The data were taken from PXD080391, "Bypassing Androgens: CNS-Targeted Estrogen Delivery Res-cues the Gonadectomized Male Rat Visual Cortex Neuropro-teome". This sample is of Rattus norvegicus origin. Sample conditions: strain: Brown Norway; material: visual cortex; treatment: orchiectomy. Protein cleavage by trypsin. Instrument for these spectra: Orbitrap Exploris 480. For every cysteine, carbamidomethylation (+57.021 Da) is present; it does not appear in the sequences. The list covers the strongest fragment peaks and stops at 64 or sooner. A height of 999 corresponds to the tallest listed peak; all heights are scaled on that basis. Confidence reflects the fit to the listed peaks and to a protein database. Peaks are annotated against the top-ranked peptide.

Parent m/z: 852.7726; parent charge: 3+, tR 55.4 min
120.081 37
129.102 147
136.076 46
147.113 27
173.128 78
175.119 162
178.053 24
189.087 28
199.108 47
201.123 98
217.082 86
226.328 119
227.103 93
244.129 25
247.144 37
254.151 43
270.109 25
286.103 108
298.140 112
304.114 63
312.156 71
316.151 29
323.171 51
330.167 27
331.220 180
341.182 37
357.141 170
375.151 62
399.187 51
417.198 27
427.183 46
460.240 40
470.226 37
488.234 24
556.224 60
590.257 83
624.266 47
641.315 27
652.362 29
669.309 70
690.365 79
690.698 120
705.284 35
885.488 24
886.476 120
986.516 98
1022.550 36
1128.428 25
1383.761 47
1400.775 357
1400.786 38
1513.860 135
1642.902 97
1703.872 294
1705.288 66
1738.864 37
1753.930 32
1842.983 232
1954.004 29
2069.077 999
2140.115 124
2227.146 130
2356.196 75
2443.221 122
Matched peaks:
- 175.119: y1 +R
- 331.220: y2 +R
- 885.488: y8
- 1022.550: y9 +H
- 652.362: y12++ +PIA
- 1400.775: y13 +P
- 1513.860: y14 +L
- 1642.902: y15 +E
- 886.476: y16++ +E
- 1842.983: y17 +A
- 986.516: y18++ +E
- 2069.077: y19 +P
- 2140.115: y20 +A
- 2227.146: y21 +S
- 2356.196: y22 +E
- 2443.221: y23 +S
- 201.123: b2 +IS
- 330.167: b3 +E
- 417.198: b4 +S
- 488.234: b5 +A
- 1753.930: y16-H2O
- 1954.004: y18-H2O
- 312.156: b3-H2O
- 399.187: b4-H2O
- 470.226: b5-H2O
- 173.128: a2
- 460.240: a5
- 189.087: int(SE-CO)
- 199.108: int(PE-CO)
- 217.082: int(SE)
- 227.103: int(PE)
- 286.103: int(SES-H2O)
- 298.140: int(APE)
- 304.114: int(SES)
- 375.151: int(SESA)
- 427.183: int(PEAE)
- 556.224: int(PEAEE)
- 669.309: int(PEAEEL)
Possible peptides:
* ISESAPEAEELPPIAHGAPITDRR - 0.99
PTMs: none
Formula: C110H178N32O38
Monoisotopic mass: 2555.2980 Da
Intensity explained: 71%
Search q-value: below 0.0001
Protein: Protein IMPACT (Impact, Q5GFD9)
Taxon: Rattus norvegicus
Order not shown by the fragments: P13-A15, G17-D22